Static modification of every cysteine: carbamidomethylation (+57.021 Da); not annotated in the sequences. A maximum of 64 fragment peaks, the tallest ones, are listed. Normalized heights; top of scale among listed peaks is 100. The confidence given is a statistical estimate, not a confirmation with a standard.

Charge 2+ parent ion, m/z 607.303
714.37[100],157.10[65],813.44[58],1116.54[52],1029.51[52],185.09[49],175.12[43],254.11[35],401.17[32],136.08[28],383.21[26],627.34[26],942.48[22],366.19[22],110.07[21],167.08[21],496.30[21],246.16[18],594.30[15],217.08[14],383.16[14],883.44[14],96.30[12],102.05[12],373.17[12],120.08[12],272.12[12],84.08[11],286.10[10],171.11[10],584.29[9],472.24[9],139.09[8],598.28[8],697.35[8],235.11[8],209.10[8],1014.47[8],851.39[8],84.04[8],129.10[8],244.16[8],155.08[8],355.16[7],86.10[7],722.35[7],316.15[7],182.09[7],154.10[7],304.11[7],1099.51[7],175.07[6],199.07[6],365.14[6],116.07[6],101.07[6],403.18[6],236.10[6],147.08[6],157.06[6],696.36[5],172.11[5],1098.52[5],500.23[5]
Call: PSSEVSMIHAR (confidence 0.99)
Chemical formula: C50H84N16O17S; Matched intensity: 77%; Backbone bonds with an ion: 10 of 10; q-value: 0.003; Protein match: Osmotically-inducible putative lipoprotein OsmE (osmE, P0ADB2); Protein positions: 55-65; Organism: Escherichia coli
Assigned peaks: immonium E-H2O (84.04); immonium L/I (86.10); immonium E (102.05); immonium H (110.07); int(SS-CO) (147.08); int(SS-H2O) (157.06); a2 (157.10); b2-H2O (167.08); int(SS) (175.07); y1 (175.12); b2 (185.09); int(SE-H2O) (199.07); int(HA) (209.10); int(SE) (217.08); y2 (246.16); b3-H2O (254.11); b3 (272.12); int(SSE-H2O) (286.10); int(SSE) (304.11); int(SEV) (316.15); y3-NH3 (366.19); a4 (373.17); b4-H2O (383.16); y3 (383.21); b4 (401.17); int(SSEV) (403.18); a5 (472.24); y4 (496.30); b5 (500.23); y5 (627.34); y6-H2O (696.36); y6 (714.37); y7 (813.44); y8 (942.48); y9 (1029.51); y10-NH3 (1099.51); y10 (1116.54)

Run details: This sample is of Escherichia coli origin. The digest was prepared with trypsin. Acquisition details: instrument Q Exactive, fragmentation HCD.